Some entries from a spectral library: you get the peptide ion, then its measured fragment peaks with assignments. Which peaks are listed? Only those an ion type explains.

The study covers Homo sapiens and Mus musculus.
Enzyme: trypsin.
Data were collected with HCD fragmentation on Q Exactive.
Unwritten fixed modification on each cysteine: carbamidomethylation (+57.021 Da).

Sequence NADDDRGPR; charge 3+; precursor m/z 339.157
112.087;12 <immonium R-NH3>, 158.092;27 <a(2)>, 175.119;100 <y(1)>, 243.151;49 <y(4)++>
300.664;88 <y(5)++>, 329.193;22 <y(3)>, 349.171;6 <y(6)-H2O++>, 358.178;75 <y(6)++>
415.690;46 <y(7)++>, 451.208;32 <y(8)++>
Posterior probability: 0.99

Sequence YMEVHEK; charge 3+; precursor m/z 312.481
102.055;7 <immonium E>, 104.053;19 <immonium M>, 110.071;54 <immonium H>, 129.102;46 <y(1)-H2O>
130.086;33 <y(1)-NH3>, 136.076;100 <immonium Y>, 147.113;65 <y(1)>, 258.144;14 <y(2)-H2O>
276.157;12 <y(2)>, 413.214;13 <y(3)>, 512.281;7 <y(4)>, 641.326;10 <y(5)>
Posterior probability: 0.98